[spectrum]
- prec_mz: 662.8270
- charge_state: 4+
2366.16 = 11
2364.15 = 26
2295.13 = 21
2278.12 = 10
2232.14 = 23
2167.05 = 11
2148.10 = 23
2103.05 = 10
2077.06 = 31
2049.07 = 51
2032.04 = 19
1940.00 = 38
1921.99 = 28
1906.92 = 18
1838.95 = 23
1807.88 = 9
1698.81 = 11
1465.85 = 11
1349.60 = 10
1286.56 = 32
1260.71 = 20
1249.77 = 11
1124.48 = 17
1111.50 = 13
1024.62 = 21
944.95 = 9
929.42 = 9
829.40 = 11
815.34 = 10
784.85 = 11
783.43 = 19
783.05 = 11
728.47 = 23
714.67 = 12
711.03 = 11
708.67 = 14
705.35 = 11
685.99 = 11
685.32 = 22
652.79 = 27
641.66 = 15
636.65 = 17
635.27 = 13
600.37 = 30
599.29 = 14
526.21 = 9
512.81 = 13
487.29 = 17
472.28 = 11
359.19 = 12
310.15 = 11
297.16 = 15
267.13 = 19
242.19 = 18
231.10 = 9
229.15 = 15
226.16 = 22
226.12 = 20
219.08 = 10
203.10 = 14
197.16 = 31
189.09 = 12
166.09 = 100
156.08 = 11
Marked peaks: 166.09 = y1 +F, 267.13 = y2 +T, 242.19 = b2 +KI, 472.28 = b4 +TE, 600.37 = b5 +K, 728.47 = b6 +K, 1024.62 = b9 +PQA, 512.81 = b9^2, 1249.77 = b11 +PK, 1465.85 = b13 +TD, 1838.95 = b16 +EED, 1940.00 = b17 +T, 2077.06 = b18 +H, 2148.10 = b19 +A, 2295.13 = b20 +M(ox), 1921.99 = b17-H2O, 2278.12 = b20-NH3, 2364.15 = b21-H2O, 2049.07 = a18, 297.16 = int PQA, 310.15 = int THA, 359.19 = int TEK, 487.29 = int TEKK
Putative peptide: KITEKKPQAPKTDEEDTHAM(ox)STF, high
Modified residues: oxidation on M20 | Elemental formula: C113H182N30O41S | Monoisotopic mass: 2647.2799 Da | Mass error: -0.4 ppm | Matched intensity: 48% | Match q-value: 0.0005 | Source protein: Probable Hsp90 co-chaperone cdc37 (cdc-37, O02108) | Organism: Caenorhabditis elegans | Measured neutral mass: 2647.279 Da | Residues whose order the peaks leave open: K1-I2, T3-E4, P7-A9, P10-K11, T12-D13, E14-D16

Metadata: The analysed material came from Caenorhabditis elegans. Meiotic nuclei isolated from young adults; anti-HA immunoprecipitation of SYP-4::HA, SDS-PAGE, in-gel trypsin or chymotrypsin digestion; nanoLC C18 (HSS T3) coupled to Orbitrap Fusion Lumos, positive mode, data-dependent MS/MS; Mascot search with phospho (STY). For digestion, chymotrypsin was used.